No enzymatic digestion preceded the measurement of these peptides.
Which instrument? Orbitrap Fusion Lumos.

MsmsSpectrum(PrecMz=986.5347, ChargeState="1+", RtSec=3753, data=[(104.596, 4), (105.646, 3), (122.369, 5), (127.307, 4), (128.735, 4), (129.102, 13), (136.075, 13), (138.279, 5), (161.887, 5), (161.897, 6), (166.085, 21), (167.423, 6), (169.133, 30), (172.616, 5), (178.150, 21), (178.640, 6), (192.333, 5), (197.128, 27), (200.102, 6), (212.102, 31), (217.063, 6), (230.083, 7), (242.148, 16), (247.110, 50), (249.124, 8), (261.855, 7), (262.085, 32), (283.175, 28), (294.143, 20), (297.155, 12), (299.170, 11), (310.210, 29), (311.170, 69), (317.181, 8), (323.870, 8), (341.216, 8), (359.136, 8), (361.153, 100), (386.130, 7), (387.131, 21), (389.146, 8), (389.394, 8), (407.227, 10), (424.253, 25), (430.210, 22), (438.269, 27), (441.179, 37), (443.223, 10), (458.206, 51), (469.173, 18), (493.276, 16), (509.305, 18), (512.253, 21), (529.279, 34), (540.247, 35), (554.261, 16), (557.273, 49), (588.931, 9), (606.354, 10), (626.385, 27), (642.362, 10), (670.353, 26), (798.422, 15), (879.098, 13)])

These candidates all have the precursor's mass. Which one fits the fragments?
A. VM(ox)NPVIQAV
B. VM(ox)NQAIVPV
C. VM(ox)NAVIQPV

The answer is A, VM(ox)NPVIQAV. The number of matched b and y ions is 8 for A, 3 for B and 3 for C.

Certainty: almost certain
Ions assigned: 361.15 b3; 311.17 internal NPV; 458.21 b4; 247.11 b2; 557.27 b5; 441.18 b4-NH3; 540.25 b5-NH3; 529.28 a5; 310.21 internal PVI; 438.27 internal PVIQ; 626.39 y6; 670.35 b6; 424.25 internal NPVI; 430.21 a4; 509.31 internal PVIQA; 493.28 b5-CH4SO; 798.42 b7; 297.16 b3-CH4SO; 299.17 y3-H2O; 642.36 a6; 341.22 internal VIQ; 359.14 internal M(ox)NP; 317.18 y3